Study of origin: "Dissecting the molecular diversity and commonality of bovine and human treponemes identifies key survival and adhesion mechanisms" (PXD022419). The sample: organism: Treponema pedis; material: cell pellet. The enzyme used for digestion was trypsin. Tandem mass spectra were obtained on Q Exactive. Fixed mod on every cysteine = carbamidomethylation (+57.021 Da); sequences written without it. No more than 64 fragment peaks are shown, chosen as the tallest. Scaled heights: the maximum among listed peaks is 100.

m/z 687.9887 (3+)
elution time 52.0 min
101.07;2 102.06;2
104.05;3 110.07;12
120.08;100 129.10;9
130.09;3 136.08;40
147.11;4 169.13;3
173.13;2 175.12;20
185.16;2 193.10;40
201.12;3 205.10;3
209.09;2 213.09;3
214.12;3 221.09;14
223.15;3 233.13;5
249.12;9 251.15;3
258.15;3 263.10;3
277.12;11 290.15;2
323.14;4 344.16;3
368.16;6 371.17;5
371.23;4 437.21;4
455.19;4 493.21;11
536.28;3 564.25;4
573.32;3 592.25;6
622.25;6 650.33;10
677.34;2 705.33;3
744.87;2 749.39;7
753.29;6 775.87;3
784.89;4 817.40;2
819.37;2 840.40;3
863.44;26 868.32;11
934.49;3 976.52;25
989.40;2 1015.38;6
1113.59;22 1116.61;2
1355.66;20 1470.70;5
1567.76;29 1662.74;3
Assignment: IKEAEYTVLFDMEGCEK
Match probability: 0.99
Molecular formula: C90H140N20O31S2
Calculated monoisotopic mass: 2060.9435 Da
Error: +0.4 ppm
Bonds covered: 8 of 16
Neutral mass: 2060.944 Da
Order taken from the database: I1-E3, A4-V8, G14-E16
Marked peaks:
ion	m/z
imm E	102.06
imm M	104.05
imm F	120.08
y1-H2O	129.10
y1-NH3	130.09
imm Y	136.08
y1	147.11
y2-H2O	258.15
b3	371.23
y4	493.21
y5	622.25
y6	753.29
b7-H2O	817.40
y7	868.32
b8	934.49
y8	1015.38
Looks chimeric with: GYFEPDGGQHLNVNVFDR (3+, m/z 688.66): y1 175.12, b2 221.09, y2 290.15, b3 368.16, y3 437.21, y4 536.28, y5 650.33, y6 749.39, y8 976.52, y13 1470.70, y14 1567.76